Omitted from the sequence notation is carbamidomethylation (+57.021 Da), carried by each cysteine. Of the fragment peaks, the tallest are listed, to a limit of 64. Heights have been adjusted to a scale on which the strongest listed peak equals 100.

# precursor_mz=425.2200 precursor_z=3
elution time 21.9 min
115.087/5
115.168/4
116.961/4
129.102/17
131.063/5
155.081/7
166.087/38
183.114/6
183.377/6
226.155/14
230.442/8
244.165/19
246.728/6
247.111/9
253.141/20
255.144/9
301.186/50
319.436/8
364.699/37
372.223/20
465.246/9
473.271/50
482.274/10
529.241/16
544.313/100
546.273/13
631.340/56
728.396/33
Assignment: VM[+15.9949]KGNPSATAGPK (90%)
Modified residues: oxidation on M2
Molecular formula: C53H92N16O18S
Theoretical neutral mass: 1272.6496 Da
Error: -9.0 ppm
Matched intensity: 79%
Cleavages seen: 8 of 12
From protein: Neuronal migration protein doublecortin (DCX, O43602)
Taxon: Homo sapiens
Order not shown by the fragments: V1-M2, K3-N5, P12-K13
Fragment assignments:
  129.102 y1-H2O
  155.081 internal-GP
  183.114 b2-CH4SO
  226.155 y2-H2O
  244.165 y2
  247.111 b2
  301.186 y3
  364.699 y8++
  372.223 y4
  473.271 y5
  482.274 b5-CH4SO
  529.241 b5-NH3
  544.313 y6
  546.273 b5
  631.340 y7
  728.396 y8

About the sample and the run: The sample comes from Homo sapiens. Enzyme: trypsin. Fragmentation | HCD.